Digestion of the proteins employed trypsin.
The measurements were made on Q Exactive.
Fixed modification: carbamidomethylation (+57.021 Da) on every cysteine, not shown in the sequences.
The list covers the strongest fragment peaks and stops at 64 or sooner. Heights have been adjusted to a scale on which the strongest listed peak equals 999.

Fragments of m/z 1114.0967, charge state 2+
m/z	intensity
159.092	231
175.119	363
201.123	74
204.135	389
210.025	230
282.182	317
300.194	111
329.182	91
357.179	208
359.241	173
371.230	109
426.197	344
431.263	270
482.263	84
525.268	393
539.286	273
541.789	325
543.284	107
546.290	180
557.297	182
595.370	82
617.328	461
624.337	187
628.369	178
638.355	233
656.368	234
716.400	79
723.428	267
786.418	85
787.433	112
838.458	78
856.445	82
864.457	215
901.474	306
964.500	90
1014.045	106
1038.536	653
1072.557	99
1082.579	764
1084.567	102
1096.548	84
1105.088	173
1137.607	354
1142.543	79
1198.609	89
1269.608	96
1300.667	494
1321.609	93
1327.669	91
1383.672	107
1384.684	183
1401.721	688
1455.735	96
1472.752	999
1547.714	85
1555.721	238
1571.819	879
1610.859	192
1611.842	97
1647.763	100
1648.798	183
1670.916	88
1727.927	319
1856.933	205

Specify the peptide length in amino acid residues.
Number of residues: 22.

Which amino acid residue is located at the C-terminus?
K, that is, lysine.

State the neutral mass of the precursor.
Neutral mass: 2226.179 Da; formula: (m/z − 1.00728) × 2.

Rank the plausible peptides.
1. LSVAEGVVATYVHNAVADNLGK, probability 90%

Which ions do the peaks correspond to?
{"1472.752": "y14", "1571.819": "y15", "1401.721": "y13", "1038.536": "y10", "1300.667": "y12", "617.328": "y6", "204.135": "y2", "1137.607": "y11", "1727.927": "y17", "282.182": "b3-H2O", "901.474": "y9", "539.286": "b6-H2O", "431.263": "y4", "656.368": "b7", "638.355": "b7-H2O", "864.457": "y17++", "357.179": "internal VAEG", "1856.933": "y18", "1610.859": "b16", "1384.684": "y13-NH3", "557.297": "b6", "546.290": "y5", "628.369": "a7", "1105.088": "precursor-H2O++", "787.433": "y8", "300.194": "b3", "371.230": "b4", "1014.045": "y20++", "1072.557": "b11-H2O", "1455.735": "y14-NH3", "964.500": "y19++", "1670.916": "y16", "786.418": "y15++", "482.263": "b5-H2O", "716.400": "y7", "201.123": "b2"}

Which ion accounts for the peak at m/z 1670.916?
m/z 1670.916 is due to y16, that is, the last 16 residues (VVATYVHNAVADNLGK), charge 1+.

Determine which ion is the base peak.
The signal at m/z 1472.752 corresponds to y14, namely the last 14 residues (ATYVHNAVADNLGK), charge 1+.

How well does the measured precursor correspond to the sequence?
The calculated m/z is 1114.0895, so the error is +6.5 ppm.

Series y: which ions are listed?
y2, y4, y5, y6, y7, y8, y9, y10, y11, y12, y13, y14, y15, y16, y17, y18, y19 and y20.